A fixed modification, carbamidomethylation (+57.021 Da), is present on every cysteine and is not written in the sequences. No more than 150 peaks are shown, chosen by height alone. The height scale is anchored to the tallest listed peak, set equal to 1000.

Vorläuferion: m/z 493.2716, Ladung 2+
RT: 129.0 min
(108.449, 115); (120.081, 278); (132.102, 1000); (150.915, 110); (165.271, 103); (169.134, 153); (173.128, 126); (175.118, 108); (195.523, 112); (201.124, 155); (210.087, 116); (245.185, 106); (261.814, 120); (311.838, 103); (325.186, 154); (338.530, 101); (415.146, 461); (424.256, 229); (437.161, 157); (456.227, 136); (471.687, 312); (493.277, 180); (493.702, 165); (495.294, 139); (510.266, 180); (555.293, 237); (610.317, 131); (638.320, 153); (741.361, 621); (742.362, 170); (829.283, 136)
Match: MPLNVADLI
Conf.: confident, 98%
Modified residues: none; Chemical formula: C44H76N10O13S; Precursor error: -2.8 ppm; Explained intensity: 46%; Cleavages seen: 4 of 8; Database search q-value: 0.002; Order not shown by the fragments: M1-N4, A6-D7
Ions assigned: 132.102 y1, 245.185 y2, 325.186 internal PLN, 424.256 internal PLNV, 456.227 b4, 495.294 internal PLNVA, 555.293 b5, 610.317 internal PLNVAD, 741.361 b7, 742.362 b7 isotope

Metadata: Origin (species): Cricetulus griseus. Sample details: strain: CHO-K1 (monoclonal antibody producing); material: cells; medium: SFM-II; treatment: 37 °C (no shift). The peptides come from proteins digested with trypsin. MS instrument: Orbitrap Eclipse | fragmentation: HCD.